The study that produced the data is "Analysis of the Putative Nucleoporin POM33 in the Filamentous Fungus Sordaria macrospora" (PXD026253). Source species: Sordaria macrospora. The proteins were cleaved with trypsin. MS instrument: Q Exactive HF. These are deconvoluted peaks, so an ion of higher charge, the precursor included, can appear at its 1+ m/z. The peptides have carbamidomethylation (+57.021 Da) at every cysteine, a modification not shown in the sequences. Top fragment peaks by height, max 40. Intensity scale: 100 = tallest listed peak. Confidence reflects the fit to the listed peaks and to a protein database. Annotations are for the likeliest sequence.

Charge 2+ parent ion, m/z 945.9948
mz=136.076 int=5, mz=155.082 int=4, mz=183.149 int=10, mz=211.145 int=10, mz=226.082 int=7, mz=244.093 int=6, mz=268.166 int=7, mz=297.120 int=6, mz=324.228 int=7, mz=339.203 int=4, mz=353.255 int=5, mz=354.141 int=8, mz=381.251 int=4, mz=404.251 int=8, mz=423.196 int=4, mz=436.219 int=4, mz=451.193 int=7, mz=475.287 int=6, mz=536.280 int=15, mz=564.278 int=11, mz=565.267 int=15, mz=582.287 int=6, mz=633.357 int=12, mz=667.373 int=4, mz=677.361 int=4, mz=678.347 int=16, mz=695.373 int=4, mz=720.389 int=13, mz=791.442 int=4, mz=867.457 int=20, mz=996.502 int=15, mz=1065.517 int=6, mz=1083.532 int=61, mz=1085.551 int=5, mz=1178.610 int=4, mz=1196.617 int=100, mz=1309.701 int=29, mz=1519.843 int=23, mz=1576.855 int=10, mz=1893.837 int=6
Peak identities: 404.251 (y(4)), 475.287 (y(5)), 633.357 (y(7)), 720.389 (y(8)), 867.457 (y(9)), 996.502 (y(10)), 1083.532 (y(11)), 1196.617 (y(12)), 1309.701 (y(13)), 1519.843 (y(15)), 1576.855 (y(16)), 244.093 (b(2)), 582.287 (b(6)), 695.373 (b(7)), 1065.517 (y(11)-H2O), 1178.610 (y(12)-H2O), 226.082 (b(2)-H2O), 297.120 (b(3)-H2O), 354.141 (b(4)-H2O), 451.193 (b(5)-H2O), 564.278 (b(6)-H2O), 565.267 (b(6)-NH3), 677.361 (b(7)-H2O), 678.347 (b(7)-NH3), 667.373 (a(7)), 155.082 (int GP), 183.149 (int PL-CO), 211.145 (int PL), 268.166 (int GPL), 324.228 (int PLI), 339.203 (int AGPL), 381.251 (int GPLI)
Proposed sequence: ENAGPLILSEFSGTAGSLK
Certainty: 0.99
PTMs: none | Elemental formula: C83H135N21O29 | Error: +0.8 ppm | Explained intensity: 90% | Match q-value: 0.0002 | Source protein: Trehalose-6-phosphate phosphatase (SMACR_07606, A0A8S9A197) | Protein positions: 617-635 | Organism: Sordaria macrospora | Observed mass: 1889.975 Da | Order not shown by the fragments: E1-N2, P5-L6, G13-T14, G16-K19